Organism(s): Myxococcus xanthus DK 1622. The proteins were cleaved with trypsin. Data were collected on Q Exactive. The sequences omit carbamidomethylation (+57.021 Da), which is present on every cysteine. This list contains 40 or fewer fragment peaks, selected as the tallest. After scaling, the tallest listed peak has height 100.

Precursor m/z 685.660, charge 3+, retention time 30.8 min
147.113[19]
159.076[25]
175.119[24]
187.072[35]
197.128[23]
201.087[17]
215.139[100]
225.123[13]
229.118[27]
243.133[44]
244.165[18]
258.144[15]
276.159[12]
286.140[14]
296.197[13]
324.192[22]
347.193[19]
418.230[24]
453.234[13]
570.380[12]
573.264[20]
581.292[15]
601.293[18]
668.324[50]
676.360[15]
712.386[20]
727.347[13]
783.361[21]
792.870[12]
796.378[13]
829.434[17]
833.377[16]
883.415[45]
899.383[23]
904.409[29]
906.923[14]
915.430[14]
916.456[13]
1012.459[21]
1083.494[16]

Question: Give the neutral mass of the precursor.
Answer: With 1.00728 as the proton mass, (m/z − 1.00728) × 3 = 2053.958 Da.

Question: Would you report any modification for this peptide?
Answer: The answer is no.

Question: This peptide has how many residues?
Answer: The peptide has 18 residues.

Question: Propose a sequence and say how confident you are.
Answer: ELVEMKNQAESQSYAAEK (confident, 99%)

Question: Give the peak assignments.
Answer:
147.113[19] y1
159.076[25] unknown
175.119[24] unknown
187.072[35] unknown
197.128[23] unknown
201.087[17] int AE
215.139[100] a2
225.123[13] b2-H2O
229.118[27] int VE
243.133[44] b2
244.165[18] unknown
258.144[15] y2-H2O
276.159[12] y2
286.140[14] unknown
296.197[13] unknown
324.192[22] b3-H2O
347.193[19] y3
418.230[24] y4
453.234[13] b4-H2O
570.380[12] unknown
573.264[20] unknown
581.292[15] y5
601.293[18] unknown
668.324[50] y6
676.360[15] unknown
712.386[20] unknown
727.347[13] y13^2+
783.361[21] unknown
792.870[12] y14^2+
796.378[13] y7
829.434[17] unknown
833.377[16] unknown
883.415[45] y8
899.383[23] unknown
904.409[29] unknown
906.923[14] y16^2+
915.430[14] unknown
916.456[13] unknown
1012.459[21] y9
1083.494[16] y10